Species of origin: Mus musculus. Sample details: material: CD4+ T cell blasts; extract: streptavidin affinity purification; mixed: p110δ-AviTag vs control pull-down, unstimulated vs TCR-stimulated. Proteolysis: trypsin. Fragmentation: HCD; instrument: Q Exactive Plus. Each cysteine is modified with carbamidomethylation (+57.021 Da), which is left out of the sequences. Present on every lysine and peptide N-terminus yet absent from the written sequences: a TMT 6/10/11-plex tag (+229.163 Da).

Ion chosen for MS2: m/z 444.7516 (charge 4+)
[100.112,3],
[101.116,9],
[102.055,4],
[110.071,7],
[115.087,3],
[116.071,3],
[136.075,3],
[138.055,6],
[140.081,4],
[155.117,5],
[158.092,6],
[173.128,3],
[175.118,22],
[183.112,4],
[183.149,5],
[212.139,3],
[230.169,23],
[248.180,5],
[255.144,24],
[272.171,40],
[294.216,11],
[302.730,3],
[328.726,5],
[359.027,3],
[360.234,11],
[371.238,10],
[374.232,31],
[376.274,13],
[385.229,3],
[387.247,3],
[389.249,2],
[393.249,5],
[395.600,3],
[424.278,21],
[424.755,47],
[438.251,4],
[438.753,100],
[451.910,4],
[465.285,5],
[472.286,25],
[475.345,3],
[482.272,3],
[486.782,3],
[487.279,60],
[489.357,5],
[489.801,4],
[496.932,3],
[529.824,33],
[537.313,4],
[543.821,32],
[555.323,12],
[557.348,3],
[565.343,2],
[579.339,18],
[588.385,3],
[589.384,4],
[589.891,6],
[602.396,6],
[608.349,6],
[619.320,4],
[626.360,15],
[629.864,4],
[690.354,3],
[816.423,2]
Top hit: KCEPIAM(+15.99)TVPR
Reliability: very high
Mods: oxidation on M7
Molecular formula: C71[13C]8H136N18[15N]2O21S2
Calculated mass: 1774.9839 Da
Precursor mass error: -3.7 ppm
Cleavages seen: 10 of 10
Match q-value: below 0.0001
Species: Mus musculus
Observed mass: 1774.977 Da
Peak annotations: 175.118 [y1] | 272.171 [y2] | 371.238 [y3] | 472.286 [y4] | 619.320 [y5] | 690.354 [y6] | 294.216 [b1^2+] | 374.232 [b2^2+] | 438.753 [b3^2+] | 487.279 [b4^2+] | 543.821 [b5^2+] | 579.339 [b6^2+] | 158.092 [y1-NH3] | 255.144 [y2-NH3] | 555.323 [y5-CH4SO] | 626.360 [y6-CH4SO] | 102.055 [Imm-E] | 230.169 [tag ion]